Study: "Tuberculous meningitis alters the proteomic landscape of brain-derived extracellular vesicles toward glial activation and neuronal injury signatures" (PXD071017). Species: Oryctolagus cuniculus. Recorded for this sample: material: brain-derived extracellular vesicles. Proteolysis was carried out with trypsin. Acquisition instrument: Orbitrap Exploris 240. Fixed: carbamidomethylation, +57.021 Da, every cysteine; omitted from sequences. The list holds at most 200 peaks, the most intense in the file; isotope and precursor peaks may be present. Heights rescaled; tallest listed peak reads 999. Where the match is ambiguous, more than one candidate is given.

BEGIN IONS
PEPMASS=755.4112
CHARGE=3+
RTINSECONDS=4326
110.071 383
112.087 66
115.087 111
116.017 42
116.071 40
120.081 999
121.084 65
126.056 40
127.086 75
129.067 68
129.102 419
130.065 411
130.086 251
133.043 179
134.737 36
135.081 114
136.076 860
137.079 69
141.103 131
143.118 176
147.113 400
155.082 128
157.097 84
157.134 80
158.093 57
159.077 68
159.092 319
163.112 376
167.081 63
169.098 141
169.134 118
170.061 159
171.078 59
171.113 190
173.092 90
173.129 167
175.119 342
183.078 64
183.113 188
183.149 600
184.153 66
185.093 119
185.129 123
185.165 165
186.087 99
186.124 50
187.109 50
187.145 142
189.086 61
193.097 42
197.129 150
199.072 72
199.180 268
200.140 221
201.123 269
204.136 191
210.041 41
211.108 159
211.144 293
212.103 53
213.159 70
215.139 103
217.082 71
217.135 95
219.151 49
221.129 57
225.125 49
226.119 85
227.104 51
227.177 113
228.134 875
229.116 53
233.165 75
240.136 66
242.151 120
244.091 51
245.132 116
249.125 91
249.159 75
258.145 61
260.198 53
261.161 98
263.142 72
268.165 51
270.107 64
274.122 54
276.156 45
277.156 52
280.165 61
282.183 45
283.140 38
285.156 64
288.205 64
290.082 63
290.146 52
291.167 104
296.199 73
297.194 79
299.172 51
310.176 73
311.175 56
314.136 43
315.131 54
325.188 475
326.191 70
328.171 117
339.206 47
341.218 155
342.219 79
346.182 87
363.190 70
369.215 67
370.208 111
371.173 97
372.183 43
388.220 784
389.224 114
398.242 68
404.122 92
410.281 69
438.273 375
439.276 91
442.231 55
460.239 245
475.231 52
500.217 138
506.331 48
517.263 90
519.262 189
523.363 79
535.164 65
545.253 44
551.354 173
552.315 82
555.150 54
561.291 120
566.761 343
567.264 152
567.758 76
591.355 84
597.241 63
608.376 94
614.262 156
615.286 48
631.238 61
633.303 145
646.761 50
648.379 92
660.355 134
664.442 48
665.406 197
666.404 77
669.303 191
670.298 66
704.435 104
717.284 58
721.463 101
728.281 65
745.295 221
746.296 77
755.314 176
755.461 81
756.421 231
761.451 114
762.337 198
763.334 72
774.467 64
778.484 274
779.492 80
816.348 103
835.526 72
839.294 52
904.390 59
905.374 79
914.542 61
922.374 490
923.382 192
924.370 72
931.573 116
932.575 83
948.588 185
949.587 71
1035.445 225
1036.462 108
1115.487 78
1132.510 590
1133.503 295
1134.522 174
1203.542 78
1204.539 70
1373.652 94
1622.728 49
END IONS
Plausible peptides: {"LNLPINLIGLAPLCENMPSGK": "almost certain"}
Mods: only the fixed ones | Formula: C100H170N26O29S2 | Calculated monoisotopic mass: 2263.2068 Da | Explained intensity: 40% | Bonds covered: 19 of 20 | Residues the ladder does not order: L1-N2
Fragment matches: 147.113 y1; 204.136 y2; 291.167 y3; 388.220 y4; 519.262 y5; 633.303 y6; 762.337 y7; 922.374 y8; 1035.445 y9; 1132.510 y10; 566.761 y10^2; 1203.542 y11; 1373.652 y13; 228.134 b2; 341.218 b3; 438.273 b4; 551.354 b5; 665.406 b6; 778.484 b7; 948.588 b9; 129.102 y1-18; 130.086 y1-17; 186.124 y2-18; 187.109 y2-17; 370.208 y4-18; 615.286 y6-18; 1115.487 y10-17; 211.108 b2-17; 648.379 b6-17; 761.451 b7-17; 931.573 b9-17; 200.140 a2; 523.363 a5; 242.151 internal GLA; 282.183 internal LAP; 325.188 internal NLP; 339.206 internal GLAP; 371.173 internal PLC; 398.242 internal NLIG; 404.122 internal CEN; 500.217 internal PLCE; 535.164 internal CENM; 608.376 internal PINLIG; 614.262 internal PLCEN; 133.043 C(cam) immonium; 326.191 internal NLP+i; 342.219 b3+i; 389.224 y4+i; 439.276 b4+i; 567.264 y10^2+i; 666.404 b6+i; 763.334 y7+i; 779.492 b7+i; 923.382 y8+i; 932.575 b9-17+i; 949.587 b9+i; 1204.539 y11+i